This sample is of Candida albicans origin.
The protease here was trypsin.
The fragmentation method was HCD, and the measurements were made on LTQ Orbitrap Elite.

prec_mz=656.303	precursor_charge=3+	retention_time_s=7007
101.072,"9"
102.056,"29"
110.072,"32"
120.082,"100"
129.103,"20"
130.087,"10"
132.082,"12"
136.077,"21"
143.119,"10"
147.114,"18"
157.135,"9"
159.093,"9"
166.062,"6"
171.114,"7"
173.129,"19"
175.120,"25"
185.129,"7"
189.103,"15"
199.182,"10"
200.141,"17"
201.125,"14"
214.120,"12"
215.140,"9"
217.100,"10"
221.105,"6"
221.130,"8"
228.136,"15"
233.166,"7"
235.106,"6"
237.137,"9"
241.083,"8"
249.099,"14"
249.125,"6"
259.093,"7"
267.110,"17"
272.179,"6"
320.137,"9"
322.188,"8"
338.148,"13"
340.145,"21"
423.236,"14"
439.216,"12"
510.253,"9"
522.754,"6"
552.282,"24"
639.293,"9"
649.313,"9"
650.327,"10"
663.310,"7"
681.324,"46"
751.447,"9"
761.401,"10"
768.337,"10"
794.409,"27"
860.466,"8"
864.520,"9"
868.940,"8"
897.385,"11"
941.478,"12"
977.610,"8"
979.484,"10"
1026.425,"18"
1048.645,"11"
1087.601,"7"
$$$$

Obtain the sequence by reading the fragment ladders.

The 3+ precursor at m/z 656.303 corresponds to a neutral mass of 1965.887 Da.

y ions read from the C-terminal end; the starting point is water plus a proton (19.018):
y1 175.120: +156.102 = R
y2 322.188: +147.068 = F
y3 423.236: +101.048 = T
y4 552.282: +129.046 = E
y5 681.324: +129.042 = E
y6 794.409: +113.085 = L/I
y7 941.478: +147.069 = F
End of the y ladder to MH+: 1025.42 = a gap (residues unknown)

From a start of one proton (1.007), the b ions read from the N-terminal end:
b? 340.145: +339.138 = a gap (residues unknown)
b? 439.216: +99.071 = V
b? 510.253: +71.037 = A
b? 639.293: +129.040 = E
b? 768.337: +129.044 = E
b? 897.385: +129.048 = E
b? 1026.425: +129.040 = E

That gives [339.138]VAEEEEFLEETFR; these steps do not settle the rest. Leu and Ile weigh the same, so both are written L.

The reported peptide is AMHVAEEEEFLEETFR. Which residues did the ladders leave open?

- AMH: calculated 339.137, observed 339.138
The peptide's calculated mass is 1965.878 Da.

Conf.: 0.99
Assigned peaks: [(102.056, "imm(E)"), (110.072, "imm(H)"), (120.082, "imm(F)"), (143.119, "internal VA-CO"), (171.114, "internal VA"), (175.120, "y1"), (221.130, "internal TF-CO"), (237.137, "internal HV"), (241.083, "internal EE-H2O"), (249.125, "internal TF"), (259.093, "internal EE"), (322.188, "y2"), (340.145, "b3"), (423.236, "y3"), (439.216, "b4"), (510.253, "b5"), (552.282, "y4"), (639.293, "b6"), (663.310, "y5-H2O"), (681.324, "y5"), (768.337, "b7"), (794.409, "y6"), (897.385, "b8"), (941.478, "y7"), (1026.425, "b9")]